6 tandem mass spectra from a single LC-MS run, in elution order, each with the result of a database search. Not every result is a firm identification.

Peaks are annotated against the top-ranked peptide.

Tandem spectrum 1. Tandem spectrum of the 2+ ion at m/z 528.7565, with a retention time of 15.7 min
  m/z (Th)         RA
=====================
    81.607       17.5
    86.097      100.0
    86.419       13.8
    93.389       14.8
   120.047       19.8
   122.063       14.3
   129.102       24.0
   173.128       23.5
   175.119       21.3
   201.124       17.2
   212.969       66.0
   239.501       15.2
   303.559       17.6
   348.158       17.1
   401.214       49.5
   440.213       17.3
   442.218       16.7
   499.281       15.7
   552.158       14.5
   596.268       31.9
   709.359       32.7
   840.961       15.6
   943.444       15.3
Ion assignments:
| m/z | ion |
|---|---|
| 596.268 | y5 |
| 709.359 | y6 +I |
| 201.124 | b2 +LS |
| 348.158 | b3 +M(ox) |
| 129.102 | y1-H2O |
| 173.128 | a2 |
| 86.097 | imm(L/I) |
Best hit: LSM(ox)INTM(ox)SK
ID confidence: tentative, 55%
Other possibilities: another sequence or form, tentative, 45%

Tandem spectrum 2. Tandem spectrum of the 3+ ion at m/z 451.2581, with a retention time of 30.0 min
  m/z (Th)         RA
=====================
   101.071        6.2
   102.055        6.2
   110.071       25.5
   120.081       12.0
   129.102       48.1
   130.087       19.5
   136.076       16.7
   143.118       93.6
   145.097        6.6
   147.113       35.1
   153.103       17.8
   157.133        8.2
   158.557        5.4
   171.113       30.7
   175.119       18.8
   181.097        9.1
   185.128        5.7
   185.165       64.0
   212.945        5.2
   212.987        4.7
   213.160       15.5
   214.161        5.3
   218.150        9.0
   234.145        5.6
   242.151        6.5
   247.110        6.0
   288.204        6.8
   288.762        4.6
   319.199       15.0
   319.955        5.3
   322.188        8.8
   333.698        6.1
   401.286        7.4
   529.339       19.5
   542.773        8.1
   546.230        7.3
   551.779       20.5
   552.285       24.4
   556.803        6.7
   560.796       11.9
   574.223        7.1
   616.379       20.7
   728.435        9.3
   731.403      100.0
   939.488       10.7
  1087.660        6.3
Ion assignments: -
Best hit: no reliable match

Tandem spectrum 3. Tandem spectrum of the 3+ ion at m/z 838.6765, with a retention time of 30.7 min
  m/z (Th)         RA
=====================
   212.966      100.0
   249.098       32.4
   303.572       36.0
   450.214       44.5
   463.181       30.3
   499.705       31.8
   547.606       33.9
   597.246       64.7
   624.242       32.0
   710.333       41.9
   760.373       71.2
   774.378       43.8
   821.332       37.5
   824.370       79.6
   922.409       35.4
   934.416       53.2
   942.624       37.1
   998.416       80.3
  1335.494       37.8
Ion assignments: -
Best hit: unassigned

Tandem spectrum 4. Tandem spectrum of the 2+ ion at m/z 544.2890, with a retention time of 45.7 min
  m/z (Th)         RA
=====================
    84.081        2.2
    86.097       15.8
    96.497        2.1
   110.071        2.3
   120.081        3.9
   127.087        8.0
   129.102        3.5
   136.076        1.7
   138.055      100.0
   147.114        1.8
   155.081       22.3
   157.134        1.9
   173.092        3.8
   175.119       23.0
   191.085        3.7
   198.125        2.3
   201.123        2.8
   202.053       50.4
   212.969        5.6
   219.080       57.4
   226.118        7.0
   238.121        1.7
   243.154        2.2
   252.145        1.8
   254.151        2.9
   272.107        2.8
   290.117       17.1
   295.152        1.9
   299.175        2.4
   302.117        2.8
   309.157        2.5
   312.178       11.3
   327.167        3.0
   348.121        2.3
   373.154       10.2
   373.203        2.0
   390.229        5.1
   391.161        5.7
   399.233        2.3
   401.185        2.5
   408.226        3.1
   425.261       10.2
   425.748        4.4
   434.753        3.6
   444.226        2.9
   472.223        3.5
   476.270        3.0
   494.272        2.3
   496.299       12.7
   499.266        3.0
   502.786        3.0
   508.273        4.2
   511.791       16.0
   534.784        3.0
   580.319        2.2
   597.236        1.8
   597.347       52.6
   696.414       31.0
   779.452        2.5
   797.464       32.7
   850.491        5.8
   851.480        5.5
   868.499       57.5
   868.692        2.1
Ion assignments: -
Best hit: no reliable match

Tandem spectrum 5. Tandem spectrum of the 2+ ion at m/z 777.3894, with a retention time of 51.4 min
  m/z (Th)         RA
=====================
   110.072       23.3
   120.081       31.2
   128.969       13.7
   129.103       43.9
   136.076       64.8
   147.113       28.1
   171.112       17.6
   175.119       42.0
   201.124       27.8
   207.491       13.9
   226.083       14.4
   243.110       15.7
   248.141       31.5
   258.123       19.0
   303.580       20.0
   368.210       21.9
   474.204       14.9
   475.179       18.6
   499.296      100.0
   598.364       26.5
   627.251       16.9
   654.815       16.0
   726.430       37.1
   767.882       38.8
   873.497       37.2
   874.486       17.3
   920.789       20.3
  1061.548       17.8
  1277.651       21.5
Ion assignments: -
Best hit: no peptide assigned
Several fragments fit a peptide of similar m/z: QFTDSTFQVPVQR/2 at m/z 776.89, with y1 175.119, y4 499.296, y5 598.364, y6 726.430, y7 873.497, y11 1277.651

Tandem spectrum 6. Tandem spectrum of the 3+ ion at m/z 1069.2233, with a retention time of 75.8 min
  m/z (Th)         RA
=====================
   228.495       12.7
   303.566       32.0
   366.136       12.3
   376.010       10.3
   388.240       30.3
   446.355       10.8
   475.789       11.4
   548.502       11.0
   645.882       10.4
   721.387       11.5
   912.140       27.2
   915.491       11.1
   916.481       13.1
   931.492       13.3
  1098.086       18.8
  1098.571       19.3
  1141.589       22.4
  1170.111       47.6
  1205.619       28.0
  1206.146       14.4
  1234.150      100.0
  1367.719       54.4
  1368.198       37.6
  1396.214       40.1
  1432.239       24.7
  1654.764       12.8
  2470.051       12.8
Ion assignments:
| m/z | ion |
|---|---|
| 388.240 | y3 +GRR |
| 1098.086 | y22²⁺ |
| 1141.589 | y23²⁺ +S |
| 1170.111 | y24²⁺ +G |
| 1205.619 | y25²⁺ +A |
| 1234.150 | y26²⁺ +G |
| 1367.719 | y29²⁺ +PGL |
| 1396.214 | y30²⁺ +G |
| 721.387 | b8-H2O |
Best hit: ETLAGPGLGAGSGAGAVAQLGQVLVQEEAADGRR
ID confidence: tentative, 60%
Other possibilities: another sequence or form, tentative, 40%

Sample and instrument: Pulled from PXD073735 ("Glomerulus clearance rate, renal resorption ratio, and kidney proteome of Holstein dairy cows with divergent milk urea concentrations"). Species of origin: Bos taurus. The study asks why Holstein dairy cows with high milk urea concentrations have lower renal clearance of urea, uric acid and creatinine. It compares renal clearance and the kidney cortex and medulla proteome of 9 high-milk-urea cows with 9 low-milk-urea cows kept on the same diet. Sample details: strain: German Holstein; material: kidney cortex and medulla; medium: total mixed ration, 15% crude protein. The digestion used trypsin. These spectra were measured on Q Exactive HF.